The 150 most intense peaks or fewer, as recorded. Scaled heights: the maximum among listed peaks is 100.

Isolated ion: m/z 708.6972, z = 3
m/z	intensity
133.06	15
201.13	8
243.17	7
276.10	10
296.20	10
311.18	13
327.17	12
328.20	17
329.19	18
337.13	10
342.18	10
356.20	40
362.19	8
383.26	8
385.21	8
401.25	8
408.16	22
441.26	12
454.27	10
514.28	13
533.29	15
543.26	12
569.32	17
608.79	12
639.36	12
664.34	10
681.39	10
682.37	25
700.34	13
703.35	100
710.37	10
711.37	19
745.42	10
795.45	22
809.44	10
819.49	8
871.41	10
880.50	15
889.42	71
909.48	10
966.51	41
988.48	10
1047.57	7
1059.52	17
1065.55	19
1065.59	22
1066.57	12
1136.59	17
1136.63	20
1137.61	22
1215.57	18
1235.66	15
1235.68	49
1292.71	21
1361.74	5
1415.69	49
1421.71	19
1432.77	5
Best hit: GAGGLPSAAIGGGVAVGEPVVAM[Oxidation]GN
Reliability: 90%
Also possible: none in contention
Molecular formula: C90H150N26O31S; Calculated monoisotopic mass: 2123.0681 Da; Intensity explained: 53%; Bonds covered: 12 of 24; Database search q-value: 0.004; Cleavage: one end was not made by the enzyme; Order taken from the database: G1-L5, P6-A9, P19-V21, A22-G24
Interpreted peaks: y_1 at 133.06 | y_4 at 408.16 | y_7 at 703.35 | y_9 at 889.42 | y_10 at 988.48 | y_11 at 1059.52 | b_5 at 356.20 | b_9 at 682.37 | b_10 at 795.45 | b_12 at 909.48 | b_13 at 966.51 | b_14 at 1065.55 | b_15 at 1136.59 | b_16 at 1235.68 | b_17 at 1292.71 | b_18 at 1421.71 | y_9-H2O at 871.41 | b_9-H2O at 664.34 | b_14-H2O at 1047.57 | a_5 at 328.20 | int. AM[Oxidation]G at 276.10

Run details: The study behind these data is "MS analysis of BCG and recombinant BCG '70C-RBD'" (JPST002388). The study checks expression of a recombinant fusion protein (MPB70 C-terminal region with the SARS-CoV-2 spike receptor-binding domain) in Mycobacterium bovis BCG. Culture filtrate and cell lysate of parental BCG and recombinant BCG 70C-RBD were separated by SDS-PAGE, and bands near 40 and 60 kDa were analysed by LC-MS/MS. Experimental condition: organism: Mycobacterium bovis BCG; medium: Sauton medium; extract: SDS-PAGE gel band, in-gel trypsin digest. Digestion protease: trypsin. Instrument: TripleTOF 5600.